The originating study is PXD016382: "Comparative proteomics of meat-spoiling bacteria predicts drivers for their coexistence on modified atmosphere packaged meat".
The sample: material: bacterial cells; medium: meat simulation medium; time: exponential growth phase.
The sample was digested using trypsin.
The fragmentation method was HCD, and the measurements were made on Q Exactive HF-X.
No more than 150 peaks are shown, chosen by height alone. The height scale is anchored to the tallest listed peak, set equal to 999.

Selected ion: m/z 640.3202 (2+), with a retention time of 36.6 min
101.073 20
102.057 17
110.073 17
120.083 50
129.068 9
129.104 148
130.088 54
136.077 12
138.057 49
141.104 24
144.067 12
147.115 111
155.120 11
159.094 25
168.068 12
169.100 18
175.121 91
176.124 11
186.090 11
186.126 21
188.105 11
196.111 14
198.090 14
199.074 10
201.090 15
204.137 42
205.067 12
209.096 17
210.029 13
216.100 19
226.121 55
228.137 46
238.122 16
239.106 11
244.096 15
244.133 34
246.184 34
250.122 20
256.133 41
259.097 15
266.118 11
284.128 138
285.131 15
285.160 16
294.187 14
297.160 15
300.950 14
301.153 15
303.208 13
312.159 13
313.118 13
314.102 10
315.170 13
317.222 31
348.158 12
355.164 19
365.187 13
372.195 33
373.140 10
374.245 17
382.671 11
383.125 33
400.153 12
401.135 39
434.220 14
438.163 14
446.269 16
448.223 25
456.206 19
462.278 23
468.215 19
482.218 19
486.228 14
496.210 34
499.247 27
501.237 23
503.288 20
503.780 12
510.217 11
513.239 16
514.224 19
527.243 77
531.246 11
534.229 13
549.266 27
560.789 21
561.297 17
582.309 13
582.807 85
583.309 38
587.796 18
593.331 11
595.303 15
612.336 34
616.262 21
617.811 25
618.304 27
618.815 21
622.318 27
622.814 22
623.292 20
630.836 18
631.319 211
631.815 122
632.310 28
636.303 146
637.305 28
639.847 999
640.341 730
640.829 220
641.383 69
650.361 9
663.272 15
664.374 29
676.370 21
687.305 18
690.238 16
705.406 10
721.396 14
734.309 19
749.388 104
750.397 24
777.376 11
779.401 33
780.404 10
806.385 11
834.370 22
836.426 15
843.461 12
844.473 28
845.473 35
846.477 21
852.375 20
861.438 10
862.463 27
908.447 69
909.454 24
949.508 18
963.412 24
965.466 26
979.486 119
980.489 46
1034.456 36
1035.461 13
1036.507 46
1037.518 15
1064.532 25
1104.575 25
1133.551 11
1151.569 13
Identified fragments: 175.121 = y1; 448.223 = y4; 549.266 = y5; 636.303 = y6; 749.388 = y7; 949.508 = y9; 1064.532 = y10; 1151.569 = y11; 216.100 = b2; 531.246 = b5; 1133.551 = y11-H2O; 198.090 = b2-H2O; 199.074 = b2-NH3; 313.118 = b3-H2O; 314.102 = b3-NH3; 400.153 = b4-H2O; 401.135 = b4-NH3; 513.239 = b5-H2O; 514.224 = b5-NH3; 101.073 = a1; 188.105 = a2; 631.319 = prec-H2O++; 176.124 = y1 M+1; 631.815 = prec-H2O++ M+1; 637.305 = y6 M+1; 750.397 = y7 M+1
Likeliest peptide: QSDSLISTASDR
Assignment confidence: 0.99
Next best: none in contention
PTMs: none; Bond coverage: 8 of 11; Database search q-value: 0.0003; Neutral mass: 1278.626 Da; Stretches of unproven order: S4-L5, A9-D11